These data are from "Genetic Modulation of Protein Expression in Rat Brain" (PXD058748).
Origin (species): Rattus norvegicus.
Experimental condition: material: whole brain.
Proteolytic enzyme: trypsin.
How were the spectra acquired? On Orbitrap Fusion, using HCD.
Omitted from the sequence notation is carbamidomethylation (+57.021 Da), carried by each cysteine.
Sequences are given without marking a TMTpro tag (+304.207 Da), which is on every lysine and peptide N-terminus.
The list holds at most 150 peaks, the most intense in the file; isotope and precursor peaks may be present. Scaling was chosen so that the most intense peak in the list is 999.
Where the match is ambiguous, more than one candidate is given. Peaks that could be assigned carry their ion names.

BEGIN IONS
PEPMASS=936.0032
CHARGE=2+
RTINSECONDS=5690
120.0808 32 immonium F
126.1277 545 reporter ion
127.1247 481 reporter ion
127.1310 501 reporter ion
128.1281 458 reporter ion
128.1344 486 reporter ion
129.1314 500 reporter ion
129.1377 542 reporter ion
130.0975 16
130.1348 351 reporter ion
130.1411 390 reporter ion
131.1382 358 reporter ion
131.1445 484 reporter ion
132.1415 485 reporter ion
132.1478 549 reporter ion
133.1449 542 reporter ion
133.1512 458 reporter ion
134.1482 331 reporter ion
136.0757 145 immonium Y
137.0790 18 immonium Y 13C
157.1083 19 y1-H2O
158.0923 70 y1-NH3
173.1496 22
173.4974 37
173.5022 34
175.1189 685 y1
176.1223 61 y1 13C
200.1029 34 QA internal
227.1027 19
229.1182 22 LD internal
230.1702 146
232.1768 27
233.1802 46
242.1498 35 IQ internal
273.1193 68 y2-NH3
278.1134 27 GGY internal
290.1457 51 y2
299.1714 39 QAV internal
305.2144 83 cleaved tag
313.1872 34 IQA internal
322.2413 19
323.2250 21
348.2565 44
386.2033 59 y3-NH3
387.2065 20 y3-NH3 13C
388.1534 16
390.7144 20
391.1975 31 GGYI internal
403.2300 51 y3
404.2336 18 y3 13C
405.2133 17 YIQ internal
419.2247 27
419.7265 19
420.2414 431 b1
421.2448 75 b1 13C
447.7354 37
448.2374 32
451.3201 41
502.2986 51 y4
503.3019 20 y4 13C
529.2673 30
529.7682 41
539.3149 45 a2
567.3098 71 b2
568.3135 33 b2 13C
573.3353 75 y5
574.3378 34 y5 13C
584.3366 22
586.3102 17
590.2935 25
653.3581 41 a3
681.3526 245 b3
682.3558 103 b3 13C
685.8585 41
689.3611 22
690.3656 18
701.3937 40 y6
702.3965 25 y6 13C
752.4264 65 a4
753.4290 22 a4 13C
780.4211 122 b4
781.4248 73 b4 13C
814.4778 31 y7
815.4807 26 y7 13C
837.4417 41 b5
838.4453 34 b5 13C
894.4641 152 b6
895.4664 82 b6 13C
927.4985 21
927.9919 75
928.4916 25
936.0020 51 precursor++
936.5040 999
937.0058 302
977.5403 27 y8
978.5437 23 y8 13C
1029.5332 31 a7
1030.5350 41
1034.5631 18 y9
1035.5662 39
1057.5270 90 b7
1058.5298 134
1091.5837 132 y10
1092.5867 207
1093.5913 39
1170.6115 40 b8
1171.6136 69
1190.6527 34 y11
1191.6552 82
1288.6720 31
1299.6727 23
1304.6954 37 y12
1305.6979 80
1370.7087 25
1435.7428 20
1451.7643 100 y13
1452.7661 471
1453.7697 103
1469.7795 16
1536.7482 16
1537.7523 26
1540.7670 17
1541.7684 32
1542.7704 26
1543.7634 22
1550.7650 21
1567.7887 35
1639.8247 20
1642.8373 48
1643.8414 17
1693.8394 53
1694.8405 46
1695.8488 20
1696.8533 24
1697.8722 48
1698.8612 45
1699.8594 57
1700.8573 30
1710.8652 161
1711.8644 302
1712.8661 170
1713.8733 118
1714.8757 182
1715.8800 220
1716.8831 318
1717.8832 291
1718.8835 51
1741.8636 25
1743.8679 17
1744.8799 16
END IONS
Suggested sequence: DFNVGGYIQAVLDR (prob. 99%)
Modified residues: only the fixed ones
Theoretical neutral mass: 1869.9910 Da
Precursor mass error: +0.5 ppm
Bonds covered: 13 of 13
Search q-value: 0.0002
Neutral mass: 1869.992 Da
Order not shown by the fragments: none